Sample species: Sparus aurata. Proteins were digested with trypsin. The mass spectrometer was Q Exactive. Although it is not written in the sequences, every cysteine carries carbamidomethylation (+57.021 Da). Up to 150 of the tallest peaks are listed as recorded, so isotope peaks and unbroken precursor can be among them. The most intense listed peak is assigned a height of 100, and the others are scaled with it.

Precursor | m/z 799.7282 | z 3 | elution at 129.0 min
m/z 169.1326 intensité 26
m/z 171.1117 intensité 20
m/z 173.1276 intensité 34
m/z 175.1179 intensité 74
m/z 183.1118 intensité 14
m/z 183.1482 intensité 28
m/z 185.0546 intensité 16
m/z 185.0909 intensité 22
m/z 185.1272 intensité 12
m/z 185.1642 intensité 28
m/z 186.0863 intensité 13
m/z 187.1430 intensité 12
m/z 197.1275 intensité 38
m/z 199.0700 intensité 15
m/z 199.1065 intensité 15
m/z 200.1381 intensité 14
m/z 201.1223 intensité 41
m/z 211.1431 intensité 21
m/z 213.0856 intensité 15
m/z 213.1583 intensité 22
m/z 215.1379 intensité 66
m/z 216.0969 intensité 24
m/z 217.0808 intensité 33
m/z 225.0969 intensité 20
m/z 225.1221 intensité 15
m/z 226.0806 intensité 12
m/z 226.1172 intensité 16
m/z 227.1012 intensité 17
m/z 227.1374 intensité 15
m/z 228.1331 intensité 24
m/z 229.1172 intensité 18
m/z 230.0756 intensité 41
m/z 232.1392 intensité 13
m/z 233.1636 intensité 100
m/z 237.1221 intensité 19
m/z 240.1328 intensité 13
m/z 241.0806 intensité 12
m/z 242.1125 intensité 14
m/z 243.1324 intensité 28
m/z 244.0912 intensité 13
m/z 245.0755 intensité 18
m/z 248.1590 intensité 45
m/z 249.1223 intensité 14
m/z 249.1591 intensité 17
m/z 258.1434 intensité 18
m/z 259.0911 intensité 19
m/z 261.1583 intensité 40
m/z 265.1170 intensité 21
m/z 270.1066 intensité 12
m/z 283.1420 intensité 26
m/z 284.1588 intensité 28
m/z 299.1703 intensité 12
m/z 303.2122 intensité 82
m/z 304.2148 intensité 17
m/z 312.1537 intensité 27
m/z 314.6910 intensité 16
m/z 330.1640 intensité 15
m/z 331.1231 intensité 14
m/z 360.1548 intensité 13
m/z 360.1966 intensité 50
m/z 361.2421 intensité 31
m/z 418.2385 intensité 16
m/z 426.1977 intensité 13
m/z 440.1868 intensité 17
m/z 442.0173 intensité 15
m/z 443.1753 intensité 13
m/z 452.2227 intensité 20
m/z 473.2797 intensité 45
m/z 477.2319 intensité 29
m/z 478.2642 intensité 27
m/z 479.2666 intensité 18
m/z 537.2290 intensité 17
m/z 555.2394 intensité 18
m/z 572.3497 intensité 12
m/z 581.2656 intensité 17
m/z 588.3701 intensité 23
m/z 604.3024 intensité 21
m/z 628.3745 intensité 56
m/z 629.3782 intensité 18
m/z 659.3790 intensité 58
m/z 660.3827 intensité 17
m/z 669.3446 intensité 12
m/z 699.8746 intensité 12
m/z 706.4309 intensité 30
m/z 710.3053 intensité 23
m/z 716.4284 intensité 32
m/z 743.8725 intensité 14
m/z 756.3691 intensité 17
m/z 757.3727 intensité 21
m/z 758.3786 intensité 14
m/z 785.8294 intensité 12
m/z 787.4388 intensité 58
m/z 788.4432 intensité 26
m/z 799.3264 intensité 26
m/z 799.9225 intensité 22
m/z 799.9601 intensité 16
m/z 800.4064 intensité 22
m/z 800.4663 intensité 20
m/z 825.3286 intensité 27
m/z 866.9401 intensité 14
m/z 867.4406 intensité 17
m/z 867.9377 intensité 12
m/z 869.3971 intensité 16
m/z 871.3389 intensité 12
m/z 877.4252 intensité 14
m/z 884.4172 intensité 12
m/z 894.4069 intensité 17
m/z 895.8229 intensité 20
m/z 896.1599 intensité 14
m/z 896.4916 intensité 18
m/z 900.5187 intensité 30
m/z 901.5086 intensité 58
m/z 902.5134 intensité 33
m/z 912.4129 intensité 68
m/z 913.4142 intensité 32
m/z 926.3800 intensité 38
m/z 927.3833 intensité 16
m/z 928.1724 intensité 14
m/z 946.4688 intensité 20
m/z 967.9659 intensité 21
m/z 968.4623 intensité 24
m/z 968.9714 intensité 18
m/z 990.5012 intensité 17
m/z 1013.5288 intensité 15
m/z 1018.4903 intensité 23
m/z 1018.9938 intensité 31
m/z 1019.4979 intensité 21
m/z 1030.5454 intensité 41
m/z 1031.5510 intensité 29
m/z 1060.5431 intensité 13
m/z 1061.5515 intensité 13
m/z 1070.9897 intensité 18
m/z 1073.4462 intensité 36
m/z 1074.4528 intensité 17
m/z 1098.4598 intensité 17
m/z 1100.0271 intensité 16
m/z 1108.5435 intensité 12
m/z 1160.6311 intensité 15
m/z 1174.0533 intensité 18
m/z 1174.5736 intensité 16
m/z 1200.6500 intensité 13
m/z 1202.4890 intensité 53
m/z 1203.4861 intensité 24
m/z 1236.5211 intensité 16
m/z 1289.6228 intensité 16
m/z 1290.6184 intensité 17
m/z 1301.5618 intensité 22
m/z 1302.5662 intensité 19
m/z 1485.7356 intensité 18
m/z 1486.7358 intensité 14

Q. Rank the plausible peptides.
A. SHTNPDFLPVDNCLQSVLGQR
ID confidence: confident

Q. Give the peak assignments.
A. 175.1179 y1; 360.1966 y3; 473.2797 y4; 572.3497 y5; 659.3790 y6; 787.4388 y7; 900.5187 y8; 1060.5431 y9; 1289.6228 y11; 1485.7356 y13; 225.0969 b2; 440.1868 b4; 912.4129 b8; 1108.5435 b10; 894.4069 b8-H2O; 884.4172 a8; 660.3827 y6 iso1; 788.4432 y7 iso1; 913.4142 b8 iso1; 1061.5515 y9 iso1; 1290.6184 y11 iso1; 1486.7358 y13 iso1